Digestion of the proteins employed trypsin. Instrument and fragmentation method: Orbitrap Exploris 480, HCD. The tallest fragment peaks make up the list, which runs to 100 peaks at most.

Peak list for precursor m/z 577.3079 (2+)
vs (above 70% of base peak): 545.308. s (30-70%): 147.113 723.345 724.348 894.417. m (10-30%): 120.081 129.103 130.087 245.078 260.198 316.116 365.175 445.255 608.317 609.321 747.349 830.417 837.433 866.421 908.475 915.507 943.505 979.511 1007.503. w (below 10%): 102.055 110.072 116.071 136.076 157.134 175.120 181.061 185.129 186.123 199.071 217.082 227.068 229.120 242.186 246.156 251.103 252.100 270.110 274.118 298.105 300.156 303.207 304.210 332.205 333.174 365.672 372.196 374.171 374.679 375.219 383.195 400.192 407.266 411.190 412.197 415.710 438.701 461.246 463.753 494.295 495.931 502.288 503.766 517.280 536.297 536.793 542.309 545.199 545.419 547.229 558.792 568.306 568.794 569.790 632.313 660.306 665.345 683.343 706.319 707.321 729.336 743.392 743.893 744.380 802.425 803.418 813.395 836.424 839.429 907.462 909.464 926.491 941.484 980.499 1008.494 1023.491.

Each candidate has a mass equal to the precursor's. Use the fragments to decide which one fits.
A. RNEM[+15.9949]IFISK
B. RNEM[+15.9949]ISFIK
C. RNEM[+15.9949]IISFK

Option B: RNEM[+15.9949]ISFIK.

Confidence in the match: near certain
Peaks accounted for: 102.055 imm. E | 120.081 imm. F | 129.103 y1-H2O | 130.087 y1-NH3 | 147.113 y1 | 242.186 y2-H2O | 260.198 y2 | 274.118 b4 2+ | 365.175 b6-H2O 2+ | 372.196 a3 | 374.171 b6 2+ | 400.192 b3 | 407.266 y3 | 438.701 b7-H2O 2+ | 494.295 y4 | 545.308 prec-CH4SO 2+ | 547.229 b4 | 568.306 prec-H2O 2+ | 568.794 prec-NH3 2+ | 660.306 b5 | 683.343 b6-CH4SO | 729.336 b6-H2O | 747.349 b6 | 830.417 b7-CH4SO | 866.421 y7-NH3 | 894.417 b7 | 943.505 b8-CH4SO | 979.511 y8-H2O | 1007.503 b8